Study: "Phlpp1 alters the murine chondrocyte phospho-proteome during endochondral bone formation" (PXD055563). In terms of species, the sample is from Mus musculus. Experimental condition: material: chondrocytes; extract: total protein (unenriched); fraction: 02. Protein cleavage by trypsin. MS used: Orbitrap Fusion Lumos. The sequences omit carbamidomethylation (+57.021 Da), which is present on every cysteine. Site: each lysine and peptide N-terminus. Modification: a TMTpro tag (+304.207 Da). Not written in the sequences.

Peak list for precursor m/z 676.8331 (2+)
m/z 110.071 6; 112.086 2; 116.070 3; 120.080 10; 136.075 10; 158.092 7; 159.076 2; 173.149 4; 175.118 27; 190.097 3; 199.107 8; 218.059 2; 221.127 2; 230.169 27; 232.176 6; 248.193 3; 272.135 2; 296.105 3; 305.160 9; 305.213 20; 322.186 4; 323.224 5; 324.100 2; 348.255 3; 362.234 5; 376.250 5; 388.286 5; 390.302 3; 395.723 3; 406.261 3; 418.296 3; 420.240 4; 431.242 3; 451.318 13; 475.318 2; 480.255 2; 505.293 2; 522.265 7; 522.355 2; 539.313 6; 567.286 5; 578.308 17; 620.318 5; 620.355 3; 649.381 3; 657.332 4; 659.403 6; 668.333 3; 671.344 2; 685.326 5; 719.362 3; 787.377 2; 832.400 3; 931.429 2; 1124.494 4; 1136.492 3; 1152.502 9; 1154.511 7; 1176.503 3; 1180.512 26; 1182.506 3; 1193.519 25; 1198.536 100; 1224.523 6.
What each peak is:
m/z 112.086: imm(R-NH3)
m/z 120.080: imm(F)
m/z 136.075: imm(Y)
m/z 158.092: y1-NH3
m/z 175.118: y1
m/z 305.160: y2-NH3
m/z 305.213: intact tag
m/z 322.186: y2
m/z 362.234: b1
m/z 480.255: y4
m/z 522.265: b2
m/z 567.286: y5
m/z 657.332: a3
m/z 668.333: y6
m/z 685.326: b3
Plausible peptides:
1) GCYTSGTFR - almost certain
Modifications: only the fixed ones; Formula: C52[13C]7H90N14[15N]2O18S; Calculated mass: 1351.6515 Da; Intensity explained: 25%; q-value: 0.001